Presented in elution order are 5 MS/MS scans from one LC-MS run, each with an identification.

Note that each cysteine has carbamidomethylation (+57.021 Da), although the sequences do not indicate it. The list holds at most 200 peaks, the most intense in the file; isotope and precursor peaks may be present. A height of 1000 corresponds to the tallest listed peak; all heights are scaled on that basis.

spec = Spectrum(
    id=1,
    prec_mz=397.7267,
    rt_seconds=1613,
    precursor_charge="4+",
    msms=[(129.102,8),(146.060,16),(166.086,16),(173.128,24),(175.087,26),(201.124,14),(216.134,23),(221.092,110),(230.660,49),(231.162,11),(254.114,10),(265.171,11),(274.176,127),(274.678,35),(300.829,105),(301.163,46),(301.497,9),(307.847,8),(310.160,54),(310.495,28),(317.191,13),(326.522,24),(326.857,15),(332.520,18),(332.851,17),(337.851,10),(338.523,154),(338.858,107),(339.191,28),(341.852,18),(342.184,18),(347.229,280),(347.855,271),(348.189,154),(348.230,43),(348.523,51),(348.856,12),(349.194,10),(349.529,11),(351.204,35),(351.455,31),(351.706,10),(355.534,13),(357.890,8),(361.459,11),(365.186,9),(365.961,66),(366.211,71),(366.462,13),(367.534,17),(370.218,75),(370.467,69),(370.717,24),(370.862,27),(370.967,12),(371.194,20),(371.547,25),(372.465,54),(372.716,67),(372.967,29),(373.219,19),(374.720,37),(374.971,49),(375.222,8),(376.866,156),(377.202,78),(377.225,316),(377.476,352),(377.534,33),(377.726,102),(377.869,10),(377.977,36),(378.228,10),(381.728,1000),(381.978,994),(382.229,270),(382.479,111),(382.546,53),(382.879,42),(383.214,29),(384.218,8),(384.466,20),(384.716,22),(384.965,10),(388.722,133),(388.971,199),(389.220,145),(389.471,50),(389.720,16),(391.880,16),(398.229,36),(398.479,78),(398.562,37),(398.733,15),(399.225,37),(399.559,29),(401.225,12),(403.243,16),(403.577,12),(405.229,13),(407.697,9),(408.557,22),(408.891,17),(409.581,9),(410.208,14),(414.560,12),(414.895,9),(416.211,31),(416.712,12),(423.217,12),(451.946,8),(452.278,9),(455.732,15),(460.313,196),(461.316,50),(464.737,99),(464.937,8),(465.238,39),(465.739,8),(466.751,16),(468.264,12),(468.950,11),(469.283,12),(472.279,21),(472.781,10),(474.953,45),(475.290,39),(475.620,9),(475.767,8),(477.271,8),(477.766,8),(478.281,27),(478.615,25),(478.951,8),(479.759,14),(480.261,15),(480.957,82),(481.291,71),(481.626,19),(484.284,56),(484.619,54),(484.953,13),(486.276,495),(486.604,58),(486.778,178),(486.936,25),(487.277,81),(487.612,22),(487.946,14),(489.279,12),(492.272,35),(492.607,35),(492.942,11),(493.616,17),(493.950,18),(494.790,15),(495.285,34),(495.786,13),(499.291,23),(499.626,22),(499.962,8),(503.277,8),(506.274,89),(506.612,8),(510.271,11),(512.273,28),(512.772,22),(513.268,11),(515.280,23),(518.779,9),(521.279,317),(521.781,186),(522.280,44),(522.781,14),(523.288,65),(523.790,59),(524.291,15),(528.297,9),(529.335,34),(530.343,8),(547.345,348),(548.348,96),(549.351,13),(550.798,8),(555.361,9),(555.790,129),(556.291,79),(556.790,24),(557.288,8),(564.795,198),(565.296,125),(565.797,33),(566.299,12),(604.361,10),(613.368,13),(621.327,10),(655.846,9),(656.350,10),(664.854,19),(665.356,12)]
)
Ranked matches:
1. M[Oxidation]SKTNRPPLSLSKL [99%]
Formula: C68H122N20O21S
Precursor error: -2.3 ppm
Share of listed intensity explained: 53%
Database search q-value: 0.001
Protein: Large ribosomal subunit protein uL15/eL18 domain-containing protein (CHLRE_12g512600v5, A8IKZ2)
Peak labels: 347.229 -> y3, 460.313 -> y4, 230.660 -> y4^2+, 547.345 -> y5, 274.176 -> y5^2+, 613.368 -> y11^2+, 451.946 -> y12^3+, 480.957 -> y13^3+, 416.211 -> b7^2+, 464.737 -> b8^2+, 310.160 -> b8^3+, 521.279 -> b9^2+, 347.855 -> b9^3+, 564.795 -> b10^2+, 376.866 -> b10^3+, 414.560 -> b11^3+, 664.854 -> b12^2+, 529.335 -> y5-H2O, 265.171 -> y5-H2O^2+, 604.361 -> y11-H2O^2+, 407.697 -> b7-NH3^2+, 455.732 -> b8-H2O^2+, 512.273 -> b9-H2O^2+, 555.790 -> b10-H2O^2+, 655.846 -> b12-H2O^2+, 381.728 -> precursor-CH4SO^4+, 231.162 -> y4^2+ M+1, 274.678 -> y5^2+ M+1, 310.495 -> b8^3+ M+1, 348.189 -> b9^3+ M+1, 348.230 -> y3 M+1, 348.523 -> b9^3+ M+2, 348.856 -> b9^3+ M+3, 377.202 -> b10^3+ M+1, 377.534 -> b10^3+ M+2, 377.869 -> b10^3+ M+3, 381.978 -> precursor-CH4SO^4+ M+1, 382.229 -> precursor-CH4SO^4+ M+2, 382.479 -> precursor-CH4SO^4+ M+3, 414.895 -> b11^3+ M+1, 416.712 -> b7^2+ M+1, 452.278 -> y12^3+ M+1, 461.316 -> y4 M+1, 465.238 -> b8^2+ M+1, 465.739 -> b8^2+ M+2, 481.291 -> y13^3+ M+1, 481.626 -> y13^3+ M+2, 512.772 -> b9-H2O^2+ M+1, 513.268 -> b9-H2O^2+ M+2, 521.781 -> b9^2+ M+1, 522.280 -> b9^2+ M+2, 522.781 -> b9^2+ M+3, 548.348 -> y5 M+1, 549.351 -> y5 M+2, 556.291 -> b10-H2O^2+ M+1, 556.790 -> b10-H2O^2+ M+2, 557.288 -> b10-H2O^2+ M+3, 565.296 -> b10^2+ M+1, 565.797 -> b10^2+ M+2, 566.299 -> b10^2+ M+3, 656.350 -> b12-H2O^2+ M+1, 665.356 -> b12^2+ M+1

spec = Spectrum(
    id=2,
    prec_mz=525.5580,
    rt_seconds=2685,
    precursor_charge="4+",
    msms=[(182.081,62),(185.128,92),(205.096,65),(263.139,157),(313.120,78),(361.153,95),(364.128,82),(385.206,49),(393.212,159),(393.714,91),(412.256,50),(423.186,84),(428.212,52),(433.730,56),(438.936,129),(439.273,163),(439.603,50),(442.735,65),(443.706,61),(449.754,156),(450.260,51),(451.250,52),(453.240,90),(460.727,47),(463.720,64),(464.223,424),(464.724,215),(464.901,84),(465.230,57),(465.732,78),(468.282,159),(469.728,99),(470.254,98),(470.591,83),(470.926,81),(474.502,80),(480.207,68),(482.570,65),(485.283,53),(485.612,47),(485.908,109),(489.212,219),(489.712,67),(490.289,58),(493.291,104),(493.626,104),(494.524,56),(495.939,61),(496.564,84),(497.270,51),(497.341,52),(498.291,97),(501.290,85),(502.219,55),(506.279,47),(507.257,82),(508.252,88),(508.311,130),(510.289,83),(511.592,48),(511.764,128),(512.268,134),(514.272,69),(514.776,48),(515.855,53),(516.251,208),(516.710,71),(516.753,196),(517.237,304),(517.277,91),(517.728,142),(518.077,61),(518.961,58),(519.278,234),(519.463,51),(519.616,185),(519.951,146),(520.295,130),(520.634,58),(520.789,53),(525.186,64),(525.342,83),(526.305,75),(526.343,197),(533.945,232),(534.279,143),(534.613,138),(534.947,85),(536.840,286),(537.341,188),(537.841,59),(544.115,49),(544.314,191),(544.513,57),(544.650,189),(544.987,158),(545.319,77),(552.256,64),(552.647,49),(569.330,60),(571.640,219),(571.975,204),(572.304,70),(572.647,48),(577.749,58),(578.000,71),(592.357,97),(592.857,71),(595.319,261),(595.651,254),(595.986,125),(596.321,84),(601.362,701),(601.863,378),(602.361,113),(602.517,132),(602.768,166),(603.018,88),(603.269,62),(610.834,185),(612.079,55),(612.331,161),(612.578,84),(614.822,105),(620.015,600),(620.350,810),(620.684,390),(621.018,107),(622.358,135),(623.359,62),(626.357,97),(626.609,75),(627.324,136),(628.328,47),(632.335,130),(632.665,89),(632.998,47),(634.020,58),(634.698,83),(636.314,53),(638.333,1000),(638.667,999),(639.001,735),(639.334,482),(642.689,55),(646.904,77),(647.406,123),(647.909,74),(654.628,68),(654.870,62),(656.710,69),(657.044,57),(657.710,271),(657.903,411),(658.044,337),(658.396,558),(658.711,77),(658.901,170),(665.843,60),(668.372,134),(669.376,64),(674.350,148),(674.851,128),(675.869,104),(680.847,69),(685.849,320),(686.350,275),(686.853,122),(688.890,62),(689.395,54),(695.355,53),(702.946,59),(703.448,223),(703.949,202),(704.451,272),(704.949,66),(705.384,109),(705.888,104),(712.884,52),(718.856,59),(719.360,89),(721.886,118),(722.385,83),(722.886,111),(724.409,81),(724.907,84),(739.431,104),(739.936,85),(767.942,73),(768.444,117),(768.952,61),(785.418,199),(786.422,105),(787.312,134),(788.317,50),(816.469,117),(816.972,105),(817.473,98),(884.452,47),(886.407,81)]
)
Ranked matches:
1. KLPEPGYLEGVKTKDKAIL [99%]
Formula: C97H163N23O28
Precursor error: -0.4 ppm
Share of listed intensity explained: 28%
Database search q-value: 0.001
Protein: Elongation factor 3 (CHLRE_04g222700v5, A8ISZ1)
Peak labels: 536.840 -> y10^2+, 601.362 -> y11^2+, 657.903 -> y12^2+, 438.936 -> y12^3+, 739.431 -> y13^2+, 493.291 -> y13^3+, 767.942 -> y14^2+, 816.469 -> y15^2+, 620.015 -> y17^3+, 657.710 -> y18^3+, 468.282 -> b4, 622.358 -> b6, 785.418 -> b7, 393.212 -> b7^2+, 449.754 -> b8^2+, 514.272 -> b9^2+, 656.710 -> b18^3+, 592.357 -> y11-H2O^2+, 451.250 -> b4-NH3, 393.714 -> b7^2+ M+1, 439.273 -> y12^3+ M+1, 439.603 -> y12^3+ M+2, 450.260 -> b8^2+ M+1, 493.626 -> y13^3+ M+1, 514.776 -> b9^2+ M+1, 537.341 -> y10^2+ M+1, 537.841 -> y10^2+ M+2, 592.857 -> y11-H2O^2+ M+1, 601.863 -> y11^2+ M+1, 602.361 -> y11^2+ M+2, 620.350 -> y17^3+ M+1, 620.684 -> y17^3+ M+2, 621.018 -> y17^3+ M+3, 623.359 -> b6 M+1, 657.044 -> b18^3+ M+1, 658.044 -> y18^3+ M+1, 739.936 -> y13^2+ M+1, 768.444 -> y14^2+ M+1, 768.952 -> y14^2+ M+2, 786.422 -> b7 M+1, 816.972 -> y15^2+ M+1, 817.473 -> y15^2+ M+2

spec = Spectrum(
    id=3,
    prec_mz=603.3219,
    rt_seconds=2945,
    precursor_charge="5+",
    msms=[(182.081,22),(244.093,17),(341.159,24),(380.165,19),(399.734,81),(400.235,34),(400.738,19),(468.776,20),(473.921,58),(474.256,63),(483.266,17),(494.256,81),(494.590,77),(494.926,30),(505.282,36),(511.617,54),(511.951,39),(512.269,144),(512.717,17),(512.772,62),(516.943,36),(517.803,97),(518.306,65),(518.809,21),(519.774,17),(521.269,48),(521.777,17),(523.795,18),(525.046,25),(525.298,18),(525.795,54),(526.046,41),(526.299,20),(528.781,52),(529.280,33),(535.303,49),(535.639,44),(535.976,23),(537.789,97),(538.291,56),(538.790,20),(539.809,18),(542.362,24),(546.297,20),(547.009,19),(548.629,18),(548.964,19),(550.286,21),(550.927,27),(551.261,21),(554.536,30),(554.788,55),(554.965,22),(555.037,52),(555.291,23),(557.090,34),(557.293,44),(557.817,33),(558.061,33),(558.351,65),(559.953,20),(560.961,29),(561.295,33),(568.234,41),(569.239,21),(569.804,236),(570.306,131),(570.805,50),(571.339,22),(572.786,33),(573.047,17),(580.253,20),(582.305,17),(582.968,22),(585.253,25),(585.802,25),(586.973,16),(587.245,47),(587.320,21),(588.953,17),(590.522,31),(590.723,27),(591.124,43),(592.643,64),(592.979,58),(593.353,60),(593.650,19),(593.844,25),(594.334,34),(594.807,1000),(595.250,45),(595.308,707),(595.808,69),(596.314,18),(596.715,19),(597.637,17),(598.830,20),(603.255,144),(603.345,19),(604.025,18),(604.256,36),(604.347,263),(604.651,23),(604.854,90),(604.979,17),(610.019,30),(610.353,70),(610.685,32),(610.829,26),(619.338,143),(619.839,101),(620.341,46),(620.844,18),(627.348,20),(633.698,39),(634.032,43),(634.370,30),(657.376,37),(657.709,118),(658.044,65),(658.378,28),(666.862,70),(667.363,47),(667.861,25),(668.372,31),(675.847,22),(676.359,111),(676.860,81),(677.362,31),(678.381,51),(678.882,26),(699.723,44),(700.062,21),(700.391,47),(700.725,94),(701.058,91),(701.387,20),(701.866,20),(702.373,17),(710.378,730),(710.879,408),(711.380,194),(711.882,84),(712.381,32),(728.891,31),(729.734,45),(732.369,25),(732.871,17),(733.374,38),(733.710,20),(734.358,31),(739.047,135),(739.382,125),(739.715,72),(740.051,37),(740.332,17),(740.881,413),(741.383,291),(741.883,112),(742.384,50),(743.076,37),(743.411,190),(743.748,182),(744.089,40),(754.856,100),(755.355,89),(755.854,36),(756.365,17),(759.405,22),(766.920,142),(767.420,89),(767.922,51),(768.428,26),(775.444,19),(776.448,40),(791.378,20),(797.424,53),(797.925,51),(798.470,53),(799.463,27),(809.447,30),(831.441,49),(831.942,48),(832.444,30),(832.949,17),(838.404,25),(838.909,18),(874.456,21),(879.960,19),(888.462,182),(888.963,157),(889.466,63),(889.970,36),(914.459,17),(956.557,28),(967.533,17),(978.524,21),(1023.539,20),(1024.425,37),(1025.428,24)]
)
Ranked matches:
1. RKVWLDPNEVNEISM[Oxidation]ANSRQNVRKL [90%]
Formula: C128H214N42O40S
Precursor error: +0.3 ppm
Share of listed intensity explained: 45%
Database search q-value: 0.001
Protein: Ribosomal protein L19 (CHLRE_02g075700v5, A8IA18)
Peak labels: 666.862 -> y11^2+, 710.378 -> y12^2+, 473.921 -> y12^3+, 766.920 -> y13^2+, 511.617 -> y13^3+, 831.441 -> y14^2+, 888.462 -> y15^2+, 592.643 -> y15^3+, 739.047 -> y19^3+, 399.734 -> b6^2+, 505.282 -> b8^2+, 569.804 -> b9^2+, 619.338 -> b10^2+, 676.359 -> b11^2+, 740.881 -> b12^2+, 494.256 -> b12^3+, 797.424 -> b13^2+, 560.961 -> b14^3+, 914.459 -> b15^2+, 678.381 -> y12-CH4SO^2+, 701.866 -> y12-NH3^2+, 561.295 -> b9-NH3^2+, 610.829 -> b10-NH3^2+, 732.369 -> b12-NH3^2+, 590.522 -> precursor-CH4SO^5+, 244.093 -> int NE, 400.235 -> b6^2+ M+1, 400.738 -> b6^2+ M+2, 474.256 -> y12^3+ M+1, 494.590 -> b12^3+ M+1, 494.926 -> b12^3+ M+2, 511.951 -> y13^3+ M+1, 570.306 -> b9^2+ M+1, 570.805 -> b9^2+ M+2, 590.723 -> precursor-CH4SO^5+ M+1, 592.979 -> y15^3+ M+1, 619.839 -> b10^2+ M+1, 620.341 -> b10^2+ M+2, 620.844 -> b10^2+ M+3, 667.363 -> y11^2+ M+1, 667.861 -> y11^2+ M+2, 676.860 -> b11^2+ M+1, 677.362 -> b11^2+ M+2, 678.882 -> y12-CH4SO^2+ M+1, 702.373 -> y12-NH3^2+ M+1, 710.879 -> y12^2+ M+1, 711.380 -> y12^2+ M+2, 711.882 -> y12^2+ M+3, 732.871 -> b12-NH3^2+ M+1, 739.382 -> y19^3+ M+1, 739.715 -> y19^3+ M+2, 740.051 -> y19^3+ M+3, 741.383 -> b12^2+ M+1, 741.883 -> b12^2+ M+2, 742.384 -> b12^2+ M+3, 767.420 -> y13^2+ M+1, 767.922 -> y13^2+ M+2, 768.428 -> y13^2+ M+3, 797.925 -> b13^2+ M+1, 831.942 -> y14^2+ M+1, 832.444 -> y14^2+ M+2, 832.949 -> y14^2+ M+3, 888.963 -> y15^2+ M+1, 889.466 -> y15^2+ M+2, 889.970 -> y15^2+ M+3

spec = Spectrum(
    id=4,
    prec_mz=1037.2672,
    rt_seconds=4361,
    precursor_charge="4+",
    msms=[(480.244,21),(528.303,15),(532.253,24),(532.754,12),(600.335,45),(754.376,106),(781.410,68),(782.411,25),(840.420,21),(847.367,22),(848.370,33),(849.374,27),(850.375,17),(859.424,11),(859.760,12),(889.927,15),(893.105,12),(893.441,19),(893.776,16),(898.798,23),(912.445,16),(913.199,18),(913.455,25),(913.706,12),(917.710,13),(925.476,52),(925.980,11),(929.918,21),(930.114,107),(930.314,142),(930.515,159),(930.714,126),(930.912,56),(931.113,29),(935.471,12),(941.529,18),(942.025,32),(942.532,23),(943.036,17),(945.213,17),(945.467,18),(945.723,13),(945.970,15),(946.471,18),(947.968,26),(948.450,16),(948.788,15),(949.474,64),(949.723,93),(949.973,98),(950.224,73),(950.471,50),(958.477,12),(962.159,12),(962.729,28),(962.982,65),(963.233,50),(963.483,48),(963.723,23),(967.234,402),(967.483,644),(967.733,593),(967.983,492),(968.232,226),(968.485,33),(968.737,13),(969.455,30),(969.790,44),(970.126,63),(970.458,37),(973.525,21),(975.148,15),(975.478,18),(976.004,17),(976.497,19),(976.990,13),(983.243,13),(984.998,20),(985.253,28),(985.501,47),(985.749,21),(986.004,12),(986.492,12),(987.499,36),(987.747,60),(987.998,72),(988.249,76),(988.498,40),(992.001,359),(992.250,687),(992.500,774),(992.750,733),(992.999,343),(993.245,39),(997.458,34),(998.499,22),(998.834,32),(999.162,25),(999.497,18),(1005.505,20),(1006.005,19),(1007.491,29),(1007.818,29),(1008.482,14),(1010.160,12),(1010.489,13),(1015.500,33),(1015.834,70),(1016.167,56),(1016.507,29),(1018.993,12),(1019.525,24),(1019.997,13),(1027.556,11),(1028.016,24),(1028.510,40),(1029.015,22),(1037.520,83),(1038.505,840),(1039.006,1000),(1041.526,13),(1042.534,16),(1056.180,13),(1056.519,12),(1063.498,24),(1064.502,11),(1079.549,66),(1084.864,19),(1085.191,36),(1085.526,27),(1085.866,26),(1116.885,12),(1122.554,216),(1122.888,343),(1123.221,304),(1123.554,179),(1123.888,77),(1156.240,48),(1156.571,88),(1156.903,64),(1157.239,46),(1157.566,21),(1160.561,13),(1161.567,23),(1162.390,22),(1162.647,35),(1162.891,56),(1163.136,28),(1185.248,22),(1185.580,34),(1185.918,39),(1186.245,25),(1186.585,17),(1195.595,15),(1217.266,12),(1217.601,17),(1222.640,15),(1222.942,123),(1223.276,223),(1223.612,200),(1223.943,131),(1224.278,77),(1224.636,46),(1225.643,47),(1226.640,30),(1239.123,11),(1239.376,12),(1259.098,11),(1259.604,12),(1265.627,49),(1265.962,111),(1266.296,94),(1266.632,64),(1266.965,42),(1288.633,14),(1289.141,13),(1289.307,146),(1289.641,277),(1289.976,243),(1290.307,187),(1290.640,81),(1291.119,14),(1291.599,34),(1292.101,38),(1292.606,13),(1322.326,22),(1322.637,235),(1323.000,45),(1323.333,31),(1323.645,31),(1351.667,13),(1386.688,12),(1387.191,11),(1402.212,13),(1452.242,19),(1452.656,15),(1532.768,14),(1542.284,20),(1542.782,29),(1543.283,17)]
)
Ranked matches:
1. GRM[Oxidation]PSAVGYQPTLATEM[Oxidation]GGLQERITSTKDGSITSIQAVY [90%]
Formula: C176H289N49O62S2
Precursor error: -0.3 ppm
Share of listed intensity explained: 25%
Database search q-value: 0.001
Peak labels: 480.244 -> y4, 781.410 -> y7, 1386.688 -> y26^2+, 1542.284 -> y29^2+, 1063.498 -> b10, 532.253 -> b10^2+, 1160.561 -> b11, 1288.633 -> b24^2+, 859.424 -> b24^3+, 893.105 -> b25^3+, 998.499 -> b28^3+, 1084.864 -> b31^3+, 1122.554 -> b32^3+, 1156.240 -> b33^3+, 1185.248 -> b34^3+, 1222.942 -> b35^3+, 1265.627 -> b36^3+, 1289.307 -> b37^3+, 1322.326 -> b38^3+, 976.004 -> y18-H2O^2+, 999.497 -> b10-CH4SO, 532.754 -> b10^2+ M+1, 782.411 -> y7 M+1, 859.760 -> b24^3+ M+1, 893.441 -> b25^3+ M+1, 893.776 -> b25^3+ M+2, 998.834 -> b28^3+ M+1, 999.162 -> b28^3+ M+2, 1064.502 -> b10 M+1, 1085.191 -> b31^3+ M+1, 1085.526 -> b31^3+ M+2, 1085.866 -> b31^3+ M+3, 1122.888 -> b32^3+ M+1, 1123.221 -> b32^3+ M+2, 1123.554 -> b32^3+ M+3, 1156.571 -> b33^3+ M+1, 1156.903 -> b33^3+ M+2, 1157.239 -> b33^3+ M+3, 1185.580 -> b34^3+ M+1, 1185.918 -> b34^3+ M+2, 1186.245 -> b34^3+ M+3, 1223.276 -> b35^3+ M+1, 1223.612 -> b35^3+ M+2, 1223.943 -> b35^3+ M+3, 1265.962 -> b36^3+ M+1, 1266.296 -> b36^3+ M+2, 1266.632 -> b36^3+ M+3, 1289.141 -> b24^2+ M+1, 1289.641 -> b37^3+ M+1, 1289.976 -> b37^3+ M+2, 1290.307 -> b37^3+ M+3, 1387.191 -> y26^2+ M+1, 1542.782 -> y29^2+ M+1, 1543.283 -> y29^2+ M+2

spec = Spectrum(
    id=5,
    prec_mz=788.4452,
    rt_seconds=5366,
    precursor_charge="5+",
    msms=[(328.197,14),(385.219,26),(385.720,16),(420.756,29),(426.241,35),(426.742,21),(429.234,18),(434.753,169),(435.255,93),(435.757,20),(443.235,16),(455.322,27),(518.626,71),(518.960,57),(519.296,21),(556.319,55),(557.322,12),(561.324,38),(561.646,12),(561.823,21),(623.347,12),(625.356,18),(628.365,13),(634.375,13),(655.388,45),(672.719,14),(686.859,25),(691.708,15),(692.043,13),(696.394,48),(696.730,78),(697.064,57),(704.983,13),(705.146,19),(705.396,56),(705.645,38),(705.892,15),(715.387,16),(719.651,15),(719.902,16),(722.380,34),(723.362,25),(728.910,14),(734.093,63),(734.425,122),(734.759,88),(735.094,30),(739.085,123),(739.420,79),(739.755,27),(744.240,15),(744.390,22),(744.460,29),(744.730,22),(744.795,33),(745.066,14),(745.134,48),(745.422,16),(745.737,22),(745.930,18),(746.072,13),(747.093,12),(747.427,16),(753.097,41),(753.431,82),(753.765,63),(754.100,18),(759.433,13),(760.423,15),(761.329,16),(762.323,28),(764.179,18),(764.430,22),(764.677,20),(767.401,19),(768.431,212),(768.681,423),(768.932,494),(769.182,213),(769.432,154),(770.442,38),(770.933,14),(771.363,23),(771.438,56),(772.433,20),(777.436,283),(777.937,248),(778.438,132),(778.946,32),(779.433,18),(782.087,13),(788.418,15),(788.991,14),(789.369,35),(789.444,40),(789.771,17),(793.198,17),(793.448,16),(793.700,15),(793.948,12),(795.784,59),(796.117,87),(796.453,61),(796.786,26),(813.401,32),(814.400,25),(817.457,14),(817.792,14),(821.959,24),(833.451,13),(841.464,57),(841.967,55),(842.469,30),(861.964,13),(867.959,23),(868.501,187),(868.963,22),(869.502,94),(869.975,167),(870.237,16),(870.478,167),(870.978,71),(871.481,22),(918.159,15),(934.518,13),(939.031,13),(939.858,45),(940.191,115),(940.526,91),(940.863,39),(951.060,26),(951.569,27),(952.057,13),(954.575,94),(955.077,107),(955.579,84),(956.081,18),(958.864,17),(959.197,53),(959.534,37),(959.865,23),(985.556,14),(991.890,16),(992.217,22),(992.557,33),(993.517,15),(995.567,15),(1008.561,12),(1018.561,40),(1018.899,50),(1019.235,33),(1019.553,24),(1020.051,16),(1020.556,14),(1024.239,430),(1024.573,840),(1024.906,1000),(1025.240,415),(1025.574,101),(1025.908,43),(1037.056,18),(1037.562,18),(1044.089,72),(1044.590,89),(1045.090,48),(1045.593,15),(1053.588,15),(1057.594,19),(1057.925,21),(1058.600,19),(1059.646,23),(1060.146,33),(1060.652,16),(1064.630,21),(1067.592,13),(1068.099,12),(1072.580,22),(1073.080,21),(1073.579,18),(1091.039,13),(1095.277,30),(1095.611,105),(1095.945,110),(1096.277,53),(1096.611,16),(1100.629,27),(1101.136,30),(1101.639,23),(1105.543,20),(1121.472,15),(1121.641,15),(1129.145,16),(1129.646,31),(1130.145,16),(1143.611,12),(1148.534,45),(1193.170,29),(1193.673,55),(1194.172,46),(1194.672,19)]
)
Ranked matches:
1. RTGQIVNVPVGPGTLGRVVDALGQPIDGKGPLTNVRSSL [90%]
Formula: C171H293N53O53
Precursor error: +0.9 ppm
Share of listed intensity explained: 66%
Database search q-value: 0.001
Protein: ATP synthase subunit alpha (atpA, Q96550)
Peak labels: 728.910 -> y14^2+, 777.436 -> y15^2+, 518.626 -> y15^3+, 841.464 -> y16^2+, 869.975 -> y17^2+, 939.858 -> y28^3+, 958.864 -> y29^3+, 991.890 -> y30^3+, 1024.239 -> y31^3+, 1095.277 -> y33^3+, 443.235 -> b4, 556.319 -> b5, 655.388 -> b6, 328.197 -> b6^2+, 385.219 -> b7^2+, 868.501 -> b8, 434.753 -> b8^2+, 1064.630 -> b10, 1121.641 -> b11, 561.324 -> b11^2+, 745.422 -> b15^2+, 951.060 -> b19^2+, 634.375 -> b19^3+, 1008.561 -> b20^2+, 672.719 -> b20^3+, 1044.089 -> b21^2+, 696.394 -> b21^3+, 1100.629 -> b22^2+, 734.093 -> b22^3+, 1129.145 -> b23^2+, 753.097 -> b23^3+, 1193.170 -> b24^2+, 795.784 -> b24^3+, 719.902 -> y14-H2O^2+, 768.431 -> y15-H2O^2+, 426.241 -> b8-NH3^2+, 385.720 -> b7^2+ M+1, 426.742 -> b8-NH3^2+ M+1, 435.255 -> b8^2+ M+1, 435.757 -> b8^2+ M+2, 518.960 -> y15^3+ M+1, 519.296 -> y15^3+ M+2, 557.322 -> b5 M+1, 561.823 -> b11^2+ M+1, 696.730 -> b21^3+ M+1, 697.064 -> b21^3+ M+2, 734.425 -> b22^3+ M+1, 734.759 -> b22^3+ M+2, 735.094 -> b22^3+ M+3, 745.930 -> b15^2+ M+1, 753.431 -> b23^3+ M+1, 753.765 -> b23^3+ M+2, 754.100 -> b23^3+ M+3, 777.937 -> y15^2+ M+1, 778.438 -> y15^2+ M+2, 778.946 -> y15^2+ M+3, 796.117 -> b24^3+ M+1, 796.453 -> b24^3+ M+2, 796.786 -> b24^3+ M+3, 841.967 -> y16^2+ M+1, 842.469 -> y16^2+ M+2, 869.502 -> b8 M+1, 870.478 -> y17^2+ M+1, 870.978 -> y17^2+ M+2, 871.481 -> y17^2+ M+3, 940.191 -> y28^3+ M+1, 940.526 -> y28^3+ M+2, 940.863 -> y28^3+ M+3, 951.569 -> b19^2+ M+1, 959.197 -> y29^3+ M+1, 959.534 -> y29^3+ M+2, 959.865 -> y29^3+ M+3, 992.217 -> y30^3+ M+1, 992.557 -> y30^3+ M+2, 1024.573 -> y31^3+ M+1, 1024.906 -> y31^3+ M+2, 1025.240 -> y31^3+ M+3, 1044.590 -> b21^2+ M+1, 1045.090 -> b21^2+ M+2, 1045.593 -> b21^2+ M+3, 1095.611 -> y33^3+ M+1, 1095.945 -> y33^3+ M+2, 1096.277 -> y33^3+ M+3, 1101.136 -> b22^2+ M+1, 1101.639 -> b22^2+ M+2, 1129.646 -> b23^2+ M+1, 1130.145 -> b23^2+ M+2, 1193.673 -> b24^2+ M+1, 1194.172 -> b24^2+ M+2, 1194.672 -> b24^2+ M+3

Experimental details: Species: Chlamydomonas reinhardtii. Co-fractionation and crosslinking mass spectrometry to discover conserved protein complexes in Chlamydomonas reinhardtii. A native cell extract was separated by size exclusion chromatography. Each fraction was crosslinked with DSSO and digested with trypsin or chymotrypsin, and each digest was run twice. The protease used was chymotrypsin. Fragmentation: CID; instrument: Orbitrap Fusion Lumos.